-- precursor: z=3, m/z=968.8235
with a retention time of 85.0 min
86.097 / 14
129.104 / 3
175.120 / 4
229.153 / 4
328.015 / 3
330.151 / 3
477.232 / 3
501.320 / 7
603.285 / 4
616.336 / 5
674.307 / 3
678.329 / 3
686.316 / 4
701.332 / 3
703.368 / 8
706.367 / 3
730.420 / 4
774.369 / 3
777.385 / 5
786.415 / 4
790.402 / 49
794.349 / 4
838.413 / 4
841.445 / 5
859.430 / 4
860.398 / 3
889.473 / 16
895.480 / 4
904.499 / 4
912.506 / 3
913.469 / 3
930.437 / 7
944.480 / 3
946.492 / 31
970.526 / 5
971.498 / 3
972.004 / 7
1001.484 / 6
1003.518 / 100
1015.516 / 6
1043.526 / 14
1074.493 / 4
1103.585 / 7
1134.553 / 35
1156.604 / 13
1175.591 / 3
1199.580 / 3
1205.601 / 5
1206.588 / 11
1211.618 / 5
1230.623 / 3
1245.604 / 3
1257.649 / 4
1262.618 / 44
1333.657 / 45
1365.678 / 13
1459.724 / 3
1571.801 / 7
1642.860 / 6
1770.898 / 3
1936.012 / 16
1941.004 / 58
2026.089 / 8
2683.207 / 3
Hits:
1. LMNDEQKALLTSNIAGAMGGVSSDVVQR (confident, 99%)
PTMs: none | Molecular formula: C120H206N36O43S2 | Calculated mass: 2903.4481 Da | Error: +0.2 ppm | Bonds covered: 16 of 27 | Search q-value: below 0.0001 | Protein: Catalase (CIB54_20110, A0A2N1E0G3) | Position in protein: 430-457 | Neutral mass: 2903.449 Da | Residues the ladder does not order: L1-A8, S12-I14, V25-Q27
Peak identities: L/I immonium 86.097 | y_1 175.120 | y_4 501.320 | y_5 616.336 | y_6 703.368 | b_14(2+) 786.415 | y_7 790.402 | b_16-18(2+) 841.445 | y_8 889.473 | b_8 930.437 | y_9 946.492 | y_10 1003.518 | b_9 1043.526 | y_11 1134.553 | b_10 1156.604 | y_12 1205.601 | y_13-17 1245.604 | b_11 1257.649 | y_13 1262.618 | y_14 1333.657 | b_27(2+) 1365.678 | b_14 1571.801 | b_15 1642.860 | b_17 1770.898

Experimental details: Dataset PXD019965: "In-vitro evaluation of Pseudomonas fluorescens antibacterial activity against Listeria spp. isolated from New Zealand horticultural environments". Sampled organism(s): Pseudomonas fluorescens. Experimental condition: material: cells; medium: BHI broth; time: 24 h growth; extract: whole-cell lysate, tryptic digest. Proteolysis was carried out with trypsin. Source instrument: TripleTOF 6600.